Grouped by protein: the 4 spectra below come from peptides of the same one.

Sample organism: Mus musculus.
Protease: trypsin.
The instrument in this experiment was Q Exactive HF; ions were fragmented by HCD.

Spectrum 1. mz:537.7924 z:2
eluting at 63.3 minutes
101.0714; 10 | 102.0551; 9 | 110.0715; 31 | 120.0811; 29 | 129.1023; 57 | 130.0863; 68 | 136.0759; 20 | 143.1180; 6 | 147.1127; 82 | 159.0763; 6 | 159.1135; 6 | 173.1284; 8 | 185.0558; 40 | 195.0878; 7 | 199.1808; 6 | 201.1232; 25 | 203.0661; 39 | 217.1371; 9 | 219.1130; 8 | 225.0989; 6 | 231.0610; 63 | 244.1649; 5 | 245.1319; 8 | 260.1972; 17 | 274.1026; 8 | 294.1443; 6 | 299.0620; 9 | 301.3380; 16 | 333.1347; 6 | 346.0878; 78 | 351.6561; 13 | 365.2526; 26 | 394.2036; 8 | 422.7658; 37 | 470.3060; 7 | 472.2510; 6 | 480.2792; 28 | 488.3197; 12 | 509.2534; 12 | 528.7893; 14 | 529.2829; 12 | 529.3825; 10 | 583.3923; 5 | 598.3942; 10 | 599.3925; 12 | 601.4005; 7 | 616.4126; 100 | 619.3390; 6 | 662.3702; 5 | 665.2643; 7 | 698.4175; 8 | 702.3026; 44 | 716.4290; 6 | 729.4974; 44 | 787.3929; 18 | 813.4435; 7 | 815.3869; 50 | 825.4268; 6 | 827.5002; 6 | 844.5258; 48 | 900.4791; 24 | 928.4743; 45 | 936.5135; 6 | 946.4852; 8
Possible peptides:
1. DDDISRLLK: 0.99
Explained peaks: 129.1023 y1-H2O+; 130.0863 y1-NH3+; 147.1127 y1+; 173.1284 IS-CO internal; 201.1232 IS internal; 203.0661 a2+; 231.0610 b2+; 260.1972 y2+; 346.0878 b3+; 351.6561 b6++; 365.2526 y6++; 422.7658 y7++; 470.3060 ISRL internal; 472.2510 DISR internal; 480.2792 y8++; 528.7893 precursor-H2O++; 529.2829 precursor-NH3++; 529.3825 y4+; 599.3925 y5-NH3+; 616.4126 y5+; 702.3026 b6+; 729.4974 y6+; 787.3929 a7+; 815.3869 b7+; 827.5002 y7-NH3+; 844.5258 y7+; 900.4791 a8+; 928.4743 b8+

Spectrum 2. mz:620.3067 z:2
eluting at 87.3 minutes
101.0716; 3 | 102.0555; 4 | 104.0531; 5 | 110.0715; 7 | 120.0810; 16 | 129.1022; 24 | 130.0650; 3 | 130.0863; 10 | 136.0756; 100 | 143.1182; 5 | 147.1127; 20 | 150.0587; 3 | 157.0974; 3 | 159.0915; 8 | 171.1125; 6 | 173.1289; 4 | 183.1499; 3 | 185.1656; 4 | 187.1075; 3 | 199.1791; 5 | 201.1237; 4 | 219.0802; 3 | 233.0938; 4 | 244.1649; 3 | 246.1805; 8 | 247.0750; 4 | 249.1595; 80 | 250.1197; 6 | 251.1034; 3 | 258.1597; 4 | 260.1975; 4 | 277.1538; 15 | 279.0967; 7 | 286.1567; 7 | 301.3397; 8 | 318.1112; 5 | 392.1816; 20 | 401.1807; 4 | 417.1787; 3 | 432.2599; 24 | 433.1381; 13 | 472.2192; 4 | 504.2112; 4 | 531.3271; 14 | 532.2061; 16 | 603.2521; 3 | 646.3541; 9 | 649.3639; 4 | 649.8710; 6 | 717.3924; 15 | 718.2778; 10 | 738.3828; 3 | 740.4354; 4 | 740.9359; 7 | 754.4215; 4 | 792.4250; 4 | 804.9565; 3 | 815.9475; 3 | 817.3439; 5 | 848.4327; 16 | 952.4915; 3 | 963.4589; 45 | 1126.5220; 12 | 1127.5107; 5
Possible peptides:
1. LYDMADVWVK: 0.99
Explained peaks: 104.0531 imm M; 129.1022 y1-H2O+; 130.0863 y1-NH3+; 136.0756 imm Y; 147.1127 y1+; 159.0915 imm W; 219.0802 DM-CO internal; 246.1805 y2+; 247.0750 DM internal; 249.1595 a2+; 251.1034 YD-CO internal; 258.1597 VW-CO internal; 277.1538 b2+; 279.0967 YD internal; 286.1567 VW internal; 318.1112 DMA internal; 392.1816 b3+; 401.1807 DVW internal; 417.1787 MADV internal; 432.2599 y3+; 433.1381 DMAD internal; 472.2192 ADVW internal; 531.3271 y4+; 646.3541 y5+; 717.3924 y6+; 848.4327 y7+; 963.4589 y8+; 1126.5220 y9+

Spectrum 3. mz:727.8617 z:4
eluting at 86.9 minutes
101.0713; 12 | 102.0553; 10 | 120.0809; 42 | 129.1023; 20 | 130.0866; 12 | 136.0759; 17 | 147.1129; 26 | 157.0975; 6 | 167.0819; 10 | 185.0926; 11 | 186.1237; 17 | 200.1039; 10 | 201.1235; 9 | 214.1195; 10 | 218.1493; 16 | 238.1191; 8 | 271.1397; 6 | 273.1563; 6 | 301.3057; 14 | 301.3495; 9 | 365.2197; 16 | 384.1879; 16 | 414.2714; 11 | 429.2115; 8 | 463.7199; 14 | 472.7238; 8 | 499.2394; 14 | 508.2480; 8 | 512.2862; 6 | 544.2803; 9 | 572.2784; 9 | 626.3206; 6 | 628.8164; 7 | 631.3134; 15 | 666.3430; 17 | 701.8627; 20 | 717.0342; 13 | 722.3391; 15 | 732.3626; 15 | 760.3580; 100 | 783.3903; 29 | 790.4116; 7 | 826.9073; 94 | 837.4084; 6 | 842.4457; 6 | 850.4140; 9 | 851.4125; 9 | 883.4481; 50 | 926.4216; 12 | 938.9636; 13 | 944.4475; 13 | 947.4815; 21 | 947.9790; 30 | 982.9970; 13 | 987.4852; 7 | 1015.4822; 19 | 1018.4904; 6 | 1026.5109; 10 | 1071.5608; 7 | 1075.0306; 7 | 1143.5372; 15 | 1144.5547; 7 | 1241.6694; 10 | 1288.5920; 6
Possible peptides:
1. NTRTASEPSAQLSYASTGREFAAFFAK: 0.99
Explained peaks: 101.0713 imm Q; 102.0553 imm E; 120.0809 imm F; 129.1023 y1-H2O+; 130.0866 y1-NH3+; 136.0759 imm Y; 147.1129 y1+; 157.0975 PS-CO internal; 167.0819 PS-H2O internal; 185.0926 PS internal; 200.1039 AQ internal; 201.1235 y2-NH3+; 218.1493 y2+; 365.2197 y3+; 384.1879 PSAQ internal; 429.2115 b8++; 463.7199 b9-H2O++; 472.7238 b9++; 499.2394 b10-H2O++; 508.2480 b10++; 512.2862 y4+; 544.2803 b5+; 572.2784 b11++; 628.8164 b12++; 631.3134 b6+; 666.3430 y12++; 701.8627 y13++; 717.0342 y20+++; 732.3626 a7+; 760.3580 b7+; 783.3903 y14++; 826.9073 y15++; 883.4481 y16++; 926.4216 b9-H2O+; 938.9636 y17-NH3++; 944.4475 b9+; 947.4815 y17++; 947.9790 y17++ isotope; 982.9970 y18++; 987.4852 a10+; 1015.4822 b10+; 1026.5109 y19++; 1075.0306 y20++; 1143.5372 b11+

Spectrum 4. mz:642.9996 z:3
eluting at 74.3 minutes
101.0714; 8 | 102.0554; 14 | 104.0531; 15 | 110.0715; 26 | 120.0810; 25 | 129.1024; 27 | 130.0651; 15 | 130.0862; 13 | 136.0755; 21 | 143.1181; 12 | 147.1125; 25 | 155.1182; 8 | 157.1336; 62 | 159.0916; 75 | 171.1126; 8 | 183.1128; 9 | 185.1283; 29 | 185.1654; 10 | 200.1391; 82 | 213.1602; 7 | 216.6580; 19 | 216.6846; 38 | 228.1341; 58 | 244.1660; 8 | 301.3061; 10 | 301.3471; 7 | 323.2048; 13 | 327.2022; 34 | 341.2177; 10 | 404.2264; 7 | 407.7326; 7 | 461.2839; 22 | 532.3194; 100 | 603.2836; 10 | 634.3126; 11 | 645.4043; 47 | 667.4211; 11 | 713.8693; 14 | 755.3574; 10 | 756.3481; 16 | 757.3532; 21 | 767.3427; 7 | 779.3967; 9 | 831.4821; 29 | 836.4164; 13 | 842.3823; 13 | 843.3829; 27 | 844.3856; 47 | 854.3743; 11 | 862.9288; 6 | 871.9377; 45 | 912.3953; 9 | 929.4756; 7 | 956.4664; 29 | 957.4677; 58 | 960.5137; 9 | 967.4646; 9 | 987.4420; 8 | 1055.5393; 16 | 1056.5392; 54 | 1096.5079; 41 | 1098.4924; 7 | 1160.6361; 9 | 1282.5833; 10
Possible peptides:
1. ALANMHESLEWLAGRTK: 0.99
Explained peaks: 102.0554 imm E; 104.0531 imm M; 110.0715 imm H; 129.1024 y1-H2O+; 130.0862 y1-NH3+; 147.1125 y1+; 157.1336 a2+; 159.0916 imm W; 185.1283 b2+; 323.2048 y6++; 407.7326 y7-NH3++; 461.2839 y4+; 532.3194 y5+; 645.4043 y6+; 713.8693 y12++; 767.3427 b7+; 779.3967 y13++; 831.4821 y7+; 836.4164 y14++; 854.3743 b8+; 862.9288 y15-H2O++; 871.9377 y15++; 960.5137 y8+; 967.4646 b9+; 1096.5079 b10+; 1160.6361 y10+; 1282.5833 b11+

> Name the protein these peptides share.
Exocyst complex component 4 (Exoc4, O35382).

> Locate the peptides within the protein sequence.
LYDMADVWVK (380-389), NTRTASEPSAQLSYASTGREFAAFFAK (406-432), DDDISRLLK (643-651), ALANMHESLEWLAGRTK (710-726).

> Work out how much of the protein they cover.
63 out of 975 residues (6%).